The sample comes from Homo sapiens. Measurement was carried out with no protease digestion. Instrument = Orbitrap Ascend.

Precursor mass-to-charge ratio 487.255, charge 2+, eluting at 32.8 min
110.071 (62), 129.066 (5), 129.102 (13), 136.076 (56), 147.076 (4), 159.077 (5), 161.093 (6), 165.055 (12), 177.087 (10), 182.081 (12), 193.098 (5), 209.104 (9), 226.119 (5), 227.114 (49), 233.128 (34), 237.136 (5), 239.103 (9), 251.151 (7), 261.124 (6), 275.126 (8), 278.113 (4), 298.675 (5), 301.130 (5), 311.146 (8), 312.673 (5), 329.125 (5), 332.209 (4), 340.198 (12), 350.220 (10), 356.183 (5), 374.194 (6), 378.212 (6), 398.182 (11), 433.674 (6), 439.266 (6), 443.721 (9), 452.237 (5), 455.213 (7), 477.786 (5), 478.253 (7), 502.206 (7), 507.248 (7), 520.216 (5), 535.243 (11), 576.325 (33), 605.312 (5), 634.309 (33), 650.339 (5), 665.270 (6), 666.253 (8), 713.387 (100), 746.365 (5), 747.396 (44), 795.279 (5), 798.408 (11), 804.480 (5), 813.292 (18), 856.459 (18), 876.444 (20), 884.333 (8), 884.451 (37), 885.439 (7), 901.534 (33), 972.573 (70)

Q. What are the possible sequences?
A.
#1 PYHHVIHA (99%)

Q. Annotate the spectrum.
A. H immonium = 110.071, Y immonium = 136.076, y2-H2O = 209.104, y2 = 227.114, a2 = 233.128, HV internal = 237.136, IH internal = 251.151, b2 = 261.124, HH internal = 275.126, YH internal = 301.130, y3 = 340.198, HVI internal = 350.220, HHV internal = 374.194, b3 = 398.182, y4 = 439.266, p-H2O²⁺ = 478.253, a4 = 507.248, b4 = 535.243, y5 = 576.325, b5 = 634.309, y6 = 713.387, b6 = 747.396, a7 = 856.459, y7 = 876.444, b7 = 884.451

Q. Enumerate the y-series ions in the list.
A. y2, y3, y4, y5, y6 and y7.

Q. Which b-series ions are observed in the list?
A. b2, b3, b4, b5, b6 and b7.

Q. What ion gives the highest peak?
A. m/z 713.387 is identified as y6, representing the last 6 residues (HHVIHA), charge 1+.